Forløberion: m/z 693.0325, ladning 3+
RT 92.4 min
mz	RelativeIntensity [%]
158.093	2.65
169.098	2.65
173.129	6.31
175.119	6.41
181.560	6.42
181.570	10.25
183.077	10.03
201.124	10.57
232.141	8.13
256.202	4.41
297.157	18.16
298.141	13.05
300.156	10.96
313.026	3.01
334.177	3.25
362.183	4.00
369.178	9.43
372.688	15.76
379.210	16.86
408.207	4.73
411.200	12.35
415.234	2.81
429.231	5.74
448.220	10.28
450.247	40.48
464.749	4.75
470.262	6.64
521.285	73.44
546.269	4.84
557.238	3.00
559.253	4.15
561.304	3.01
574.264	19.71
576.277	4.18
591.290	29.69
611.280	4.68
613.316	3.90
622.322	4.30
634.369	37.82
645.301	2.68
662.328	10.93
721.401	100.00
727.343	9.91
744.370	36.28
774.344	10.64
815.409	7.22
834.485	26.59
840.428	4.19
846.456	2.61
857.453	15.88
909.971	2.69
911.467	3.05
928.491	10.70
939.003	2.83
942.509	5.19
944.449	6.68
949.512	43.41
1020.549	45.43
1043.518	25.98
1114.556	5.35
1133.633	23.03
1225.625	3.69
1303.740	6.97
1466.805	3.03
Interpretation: [Acetyl]-SAPAQNYK[Acetyl]IADISLAAFGR, 99%
Modified residues: acetylation on the N-terminus and acetylation on K8
Theoretical neutral mass: 2076.0640 Da
Share of listed intensity explained: 75%
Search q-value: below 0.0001
From protein: Adenosylhomocysteinase (SAH1, P39954)
Position in protein: 2-20
Taxon: Saccharomyces cerevisiae
Order not shown by the fragments: S1-A2, Q5-N6
Peak annotations: y1-NH3 at 158.093; AP internal at 169.098; IS-CO internal at 173.129; y1 at 175.119; b2-H2O at 183.077; IS internal at 201.124; y2 at 232.141; PAQ internal at 297.157; b3 at 298.141; IAD internal at 300.156; YK[Acetyl] internal at 334.177; y3-NH3 at 362.183; b4 at 369.178; y3 at 379.210; PAQN internal at 411.200; NYK[Acetyl] internal at 448.220; y4 at 450.247; K[Acetyl]IAD internal at 470.262; y5 at 521.285; NYK[Acetyl]I internal at 561.304; PAQNY internal at 574.264; QNYK[Acetyl] internal at 576.277; b6 at 611.280; y6 at 634.369; y7 at 721.401; PAQNYK[Acetyl] internal at 744.370; b7 at 774.344; y8 at 834.485; y17^2 at 939.003; b8 at 944.449; y9 at 949.512; y10 at 1020.549; y11 at 1133.633; y12 at 1303.740; y13 at 1466.805

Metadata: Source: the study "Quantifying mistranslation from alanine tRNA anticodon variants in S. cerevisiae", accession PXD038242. The origin of the sample is Saccharomyces cerevisiae. Protein cleavage by trypsin. The peptide ions were fragmented by HCD; the mass spectrometer was Orbitrap Eclipse.